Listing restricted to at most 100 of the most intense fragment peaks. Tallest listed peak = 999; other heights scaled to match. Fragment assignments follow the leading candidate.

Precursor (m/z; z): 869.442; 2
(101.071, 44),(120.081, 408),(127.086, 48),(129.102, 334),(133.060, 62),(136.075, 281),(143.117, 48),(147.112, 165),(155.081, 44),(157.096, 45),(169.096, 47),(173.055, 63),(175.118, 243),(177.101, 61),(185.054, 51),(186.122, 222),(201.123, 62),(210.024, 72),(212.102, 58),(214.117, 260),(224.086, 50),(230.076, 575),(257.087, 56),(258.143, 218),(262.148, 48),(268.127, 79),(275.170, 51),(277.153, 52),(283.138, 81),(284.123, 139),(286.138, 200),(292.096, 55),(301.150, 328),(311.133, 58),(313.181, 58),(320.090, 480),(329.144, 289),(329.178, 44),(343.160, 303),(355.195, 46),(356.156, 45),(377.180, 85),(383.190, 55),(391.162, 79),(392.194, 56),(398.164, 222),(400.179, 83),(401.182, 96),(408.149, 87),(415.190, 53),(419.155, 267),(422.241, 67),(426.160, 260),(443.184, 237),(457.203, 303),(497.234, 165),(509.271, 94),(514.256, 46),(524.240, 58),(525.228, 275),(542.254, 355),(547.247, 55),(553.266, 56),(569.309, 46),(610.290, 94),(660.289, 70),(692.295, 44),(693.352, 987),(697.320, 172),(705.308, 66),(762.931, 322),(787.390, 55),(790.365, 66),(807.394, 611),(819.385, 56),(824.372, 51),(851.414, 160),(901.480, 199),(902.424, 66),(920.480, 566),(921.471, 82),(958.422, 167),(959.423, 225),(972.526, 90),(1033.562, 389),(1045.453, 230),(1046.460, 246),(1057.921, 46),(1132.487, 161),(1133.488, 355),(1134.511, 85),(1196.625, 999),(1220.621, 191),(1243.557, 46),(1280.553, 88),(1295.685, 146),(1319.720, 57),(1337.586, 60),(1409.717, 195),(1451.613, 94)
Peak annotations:
ion	m/z
y10	1196.625
y6	693.352
y7	807.394
b3	230.076
y8	920.480
imm(F)	120.081
y9	1033.562
b6	542.254
y1-H2O	129.102
a4	301.150
b4	329.144
imm(Y)	136.075
b6-NH3	525.228
int VN	214.117
b5-NH3	426.160
b5	443.184
int VN-CO	186.122
y2-NH3	258.143
y1	147.112
y11	1295.685
y4	509.271
int NVY	377.180
y3	422.241
b7	705.308
y7-NH3	790.365
b2	173.055
b4-H2O	311.133
int NP	212.102
b6-H2O	524.240
int PSSFQ	547.247
a5	415.190
int YI	277.153
y2	275.170
a6	514.256
int GV	157.096
imm(Q)	101.071
Hits:
1) DGGVNVYIINPSSFQK, probability 0.99
Monoisotopic mass: 1736.8733 Da
Intensity explained: 54%
Cleavages seen: 13 of 15
From protein: phosphoenolpyruvate carboxykinase (ATP) (DDB_G0290857, Q54FH4)
Residues: 439-454
Order not shown by the fragments: D1-G2, P11-S12

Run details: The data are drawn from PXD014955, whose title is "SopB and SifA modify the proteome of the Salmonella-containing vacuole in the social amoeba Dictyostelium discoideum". The study's record names Dictyostelium discoideum and Salmonella enterica subsp. enterica serovar Typhimurium str. 14028S. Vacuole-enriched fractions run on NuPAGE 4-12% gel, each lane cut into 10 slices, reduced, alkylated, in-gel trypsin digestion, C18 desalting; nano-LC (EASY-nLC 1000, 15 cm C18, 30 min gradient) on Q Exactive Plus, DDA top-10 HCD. Recorded for this sample: fraction: gel slice 5. The digestion used trypsin. The method of fragmentation was HCD.